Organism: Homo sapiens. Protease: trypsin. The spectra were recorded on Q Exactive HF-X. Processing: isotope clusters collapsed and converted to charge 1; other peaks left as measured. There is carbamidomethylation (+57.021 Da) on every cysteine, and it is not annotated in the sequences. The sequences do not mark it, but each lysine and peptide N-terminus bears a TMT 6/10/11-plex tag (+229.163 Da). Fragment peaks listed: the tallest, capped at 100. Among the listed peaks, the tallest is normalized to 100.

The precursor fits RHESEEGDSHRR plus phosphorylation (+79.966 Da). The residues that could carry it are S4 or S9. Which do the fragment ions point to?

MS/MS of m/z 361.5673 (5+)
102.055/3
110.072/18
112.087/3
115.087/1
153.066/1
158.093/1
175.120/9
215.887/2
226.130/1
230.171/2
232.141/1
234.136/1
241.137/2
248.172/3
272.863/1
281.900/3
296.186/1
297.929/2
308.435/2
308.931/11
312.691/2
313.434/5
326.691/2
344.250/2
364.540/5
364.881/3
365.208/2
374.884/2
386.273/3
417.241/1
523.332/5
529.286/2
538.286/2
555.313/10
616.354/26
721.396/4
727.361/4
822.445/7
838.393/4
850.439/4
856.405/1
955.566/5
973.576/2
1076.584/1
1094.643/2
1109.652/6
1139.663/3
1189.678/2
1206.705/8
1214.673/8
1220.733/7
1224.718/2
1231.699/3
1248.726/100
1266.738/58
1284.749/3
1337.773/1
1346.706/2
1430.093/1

There is a fit between y4 at 555.313, y6 at 727.361 and y7 at 856.405 and S4, and none between y4 at 555.313, y6 at 727.361 and y7 at 856.405 and S9. The location is S4: RHES(+79.97)EEGDSHRR.

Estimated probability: 99%
Fragment assignments:
mz,ion
110.072,imm H
555.313,y4
175.120,y1
523.332,b2
850.439,b5-H3PO4
721.396,b4-H3PO4
727.361,y6
838.393,y7-H2O
102.055,imm E
112.087,imm R-NH3
386.273,b1
538.286,y4-NH3
230.171,cleaved tag
326.691,b3++
226.130,y3-NH3++
856.405,y7
158.093,y1-NH3